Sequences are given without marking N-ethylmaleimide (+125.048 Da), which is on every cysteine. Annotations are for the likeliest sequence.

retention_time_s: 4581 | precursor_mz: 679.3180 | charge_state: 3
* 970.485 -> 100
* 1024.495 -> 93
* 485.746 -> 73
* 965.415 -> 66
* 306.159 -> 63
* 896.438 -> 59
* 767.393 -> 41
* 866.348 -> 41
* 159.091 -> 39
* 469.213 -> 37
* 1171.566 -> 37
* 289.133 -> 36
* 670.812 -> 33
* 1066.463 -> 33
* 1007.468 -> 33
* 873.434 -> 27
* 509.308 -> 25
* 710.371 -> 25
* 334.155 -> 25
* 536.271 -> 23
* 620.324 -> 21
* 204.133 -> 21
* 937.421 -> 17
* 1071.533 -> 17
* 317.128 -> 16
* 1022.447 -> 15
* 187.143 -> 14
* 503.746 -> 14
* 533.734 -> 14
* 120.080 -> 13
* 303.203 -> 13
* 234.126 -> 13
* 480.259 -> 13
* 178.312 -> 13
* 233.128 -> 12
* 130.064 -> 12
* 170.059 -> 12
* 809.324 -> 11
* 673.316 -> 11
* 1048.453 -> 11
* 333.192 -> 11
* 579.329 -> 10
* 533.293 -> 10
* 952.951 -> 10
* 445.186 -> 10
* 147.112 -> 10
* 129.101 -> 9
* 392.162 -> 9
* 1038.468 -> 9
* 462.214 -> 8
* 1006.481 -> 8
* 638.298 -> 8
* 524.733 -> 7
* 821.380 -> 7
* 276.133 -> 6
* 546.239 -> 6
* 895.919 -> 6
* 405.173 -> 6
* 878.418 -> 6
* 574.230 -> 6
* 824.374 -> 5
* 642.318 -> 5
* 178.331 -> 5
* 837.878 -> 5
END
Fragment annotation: 147.112: y1 +K; 333.192: y2 +W; 480.259: y3 +F; 579.329: y4 +V; 710.371: y5 +M; 873.434: y6 +Y; 970.485: y7 +P; 485.746: y7(2+); 1071.533: y8 +T; 536.271: y8(2+); 952.951: y15(2+); 809.324: b6; 866.348: b7 +G; 965.415: b8 +V; 1066.463: b9 +T; 533.734: b9(2+); 129.101: y1-H2O; 1048.453: b9-H2O; 524.733: b9-H2O(2+); 937.421: a8; 1038.468: a9; 673.316: parent-H2O(3+); 306.159: int FW-CO; 334.155: int FW; 392.162: int PYM; 638.298: int PYMVF; 824.374: int PYMVFW; 120.080: imm F; 159.091: imm W
Hits: {"MNYREDGVTPYMVFWK": "99%"}
Modified residues: none | Calculated mass: 2034.9332 Da | Precursor error: -0.5 ppm | Share of listed intensity explained: 52% | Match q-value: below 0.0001 | Observed mass: 2034.932 Da

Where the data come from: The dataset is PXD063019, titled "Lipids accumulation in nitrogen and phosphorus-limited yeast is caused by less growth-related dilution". Species in the dataset: Yarrowia lipolytica and Rhodotorula toruloides. The sample: strain: IFO0880; material: cells; method: label-free data-dependent acquisition, Orbitrap Fusion Lumos. The sample was digested using trypsin. These are HCD spectra.